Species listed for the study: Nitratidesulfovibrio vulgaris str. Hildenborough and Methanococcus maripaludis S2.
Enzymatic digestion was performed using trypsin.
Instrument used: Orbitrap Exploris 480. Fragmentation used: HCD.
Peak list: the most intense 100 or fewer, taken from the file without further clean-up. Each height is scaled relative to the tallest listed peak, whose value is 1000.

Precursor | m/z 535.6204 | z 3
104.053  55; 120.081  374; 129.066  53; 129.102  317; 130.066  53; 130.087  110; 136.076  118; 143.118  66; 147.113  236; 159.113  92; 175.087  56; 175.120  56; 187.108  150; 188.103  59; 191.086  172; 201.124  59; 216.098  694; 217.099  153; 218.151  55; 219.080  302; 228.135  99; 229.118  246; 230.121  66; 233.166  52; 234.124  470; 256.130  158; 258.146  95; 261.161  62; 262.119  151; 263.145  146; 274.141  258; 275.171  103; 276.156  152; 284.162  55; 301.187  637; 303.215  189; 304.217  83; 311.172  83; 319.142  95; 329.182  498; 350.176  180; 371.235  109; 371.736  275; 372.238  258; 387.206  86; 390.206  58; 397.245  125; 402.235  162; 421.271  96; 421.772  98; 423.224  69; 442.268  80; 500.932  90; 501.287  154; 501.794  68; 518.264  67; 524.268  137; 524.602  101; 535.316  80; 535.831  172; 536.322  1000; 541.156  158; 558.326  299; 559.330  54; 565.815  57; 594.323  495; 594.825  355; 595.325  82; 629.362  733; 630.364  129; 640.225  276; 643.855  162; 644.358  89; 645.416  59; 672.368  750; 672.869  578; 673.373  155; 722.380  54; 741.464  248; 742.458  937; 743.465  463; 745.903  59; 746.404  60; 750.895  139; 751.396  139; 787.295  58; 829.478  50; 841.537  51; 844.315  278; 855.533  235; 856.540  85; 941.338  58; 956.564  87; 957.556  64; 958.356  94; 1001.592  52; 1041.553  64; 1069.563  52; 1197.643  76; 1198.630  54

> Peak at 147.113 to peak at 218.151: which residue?
Here the gap is 71.038, a match for alanine (A) with its residue mass of 71.037.

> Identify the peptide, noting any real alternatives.
NFGVGEAGDRLTIGAK
Posterior probability: 99%

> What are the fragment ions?
imm. F at 120.081; y1-18 at 129.102; y1-17 at 130.087; y1 at 147.113; y2-17 at 201.124; y2 at 218.151; a2 at 234.124; y3-17 at 258.146; b2 at 262.119; y3 at 275.171; b3 at 319.142; y4-17 at 371.235; y10^2 at 501.287; y11^2 at 565.815; y12^2 at 594.323; y12^2 iso1 at 594.825; y12^2 iso2 at 595.325; y13^2 at 643.855; y13^2 iso1 at 644.358; y14^2 at 672.368; y14^2 iso1 at 672.869; y14^2 iso2 at 673.373; y7-17 at 741.464; y15^2 at 745.903; y15^2 iso1 at 746.404; y10 at 1001.592

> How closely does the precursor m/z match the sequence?
+4.7 ppm, based on a calculated m/z of 535.6179.

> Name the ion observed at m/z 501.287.
The m/z 501.287 peak is y10^2, meaning the last 10 residues (AGDRLTIGAK), charge 2+.